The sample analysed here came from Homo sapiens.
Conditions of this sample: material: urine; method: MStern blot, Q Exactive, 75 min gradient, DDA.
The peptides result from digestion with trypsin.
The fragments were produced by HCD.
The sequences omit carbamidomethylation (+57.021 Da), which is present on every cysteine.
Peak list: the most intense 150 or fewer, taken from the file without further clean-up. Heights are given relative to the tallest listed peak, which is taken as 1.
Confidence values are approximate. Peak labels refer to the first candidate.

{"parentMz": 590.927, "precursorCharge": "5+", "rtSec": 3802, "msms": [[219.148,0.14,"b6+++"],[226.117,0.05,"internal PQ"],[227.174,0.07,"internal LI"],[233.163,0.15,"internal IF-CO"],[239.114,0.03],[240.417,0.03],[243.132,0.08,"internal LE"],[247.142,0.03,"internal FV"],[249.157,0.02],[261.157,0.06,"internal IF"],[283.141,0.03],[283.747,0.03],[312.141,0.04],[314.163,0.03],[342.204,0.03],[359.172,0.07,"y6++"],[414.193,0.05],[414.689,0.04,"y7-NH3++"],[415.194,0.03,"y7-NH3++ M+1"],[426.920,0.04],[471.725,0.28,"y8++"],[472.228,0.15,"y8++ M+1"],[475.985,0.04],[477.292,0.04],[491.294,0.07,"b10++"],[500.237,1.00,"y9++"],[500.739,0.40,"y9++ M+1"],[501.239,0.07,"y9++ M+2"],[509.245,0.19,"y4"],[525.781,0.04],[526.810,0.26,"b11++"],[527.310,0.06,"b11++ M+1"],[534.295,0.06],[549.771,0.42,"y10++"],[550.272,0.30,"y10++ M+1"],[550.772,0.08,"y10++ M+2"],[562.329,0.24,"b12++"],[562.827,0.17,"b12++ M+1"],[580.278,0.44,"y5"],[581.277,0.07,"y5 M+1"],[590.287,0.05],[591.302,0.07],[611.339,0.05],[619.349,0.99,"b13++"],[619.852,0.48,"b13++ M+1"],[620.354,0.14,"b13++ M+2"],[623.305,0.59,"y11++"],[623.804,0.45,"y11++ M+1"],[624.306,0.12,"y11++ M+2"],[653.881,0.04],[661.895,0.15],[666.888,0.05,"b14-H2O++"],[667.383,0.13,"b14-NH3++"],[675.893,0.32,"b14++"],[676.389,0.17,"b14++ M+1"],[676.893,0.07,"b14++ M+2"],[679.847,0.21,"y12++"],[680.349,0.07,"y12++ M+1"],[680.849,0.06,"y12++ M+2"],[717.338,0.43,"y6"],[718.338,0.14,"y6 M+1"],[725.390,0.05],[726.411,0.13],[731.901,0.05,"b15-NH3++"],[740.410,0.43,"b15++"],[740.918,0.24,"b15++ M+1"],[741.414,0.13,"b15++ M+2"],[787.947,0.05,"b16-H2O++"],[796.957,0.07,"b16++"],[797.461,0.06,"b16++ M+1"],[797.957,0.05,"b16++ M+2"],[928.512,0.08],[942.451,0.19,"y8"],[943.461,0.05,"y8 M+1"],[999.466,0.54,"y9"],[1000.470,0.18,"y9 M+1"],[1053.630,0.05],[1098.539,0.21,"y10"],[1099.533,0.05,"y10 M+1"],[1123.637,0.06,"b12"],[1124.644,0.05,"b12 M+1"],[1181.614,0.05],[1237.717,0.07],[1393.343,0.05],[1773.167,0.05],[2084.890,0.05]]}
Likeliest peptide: AVKTVRTPGAAANLELIFVGPQHAGNYR, probability 99%
Theoretical neutral mass: 2949.5937 Da | Matched intensity: 89% | Bond coverage: 15 of 27 | Species: Homo sapiens | Neutral mass: 2949.599 Da | Stretches of unproven order: A1-R6, T7-A10, P21-Q22, G25-R28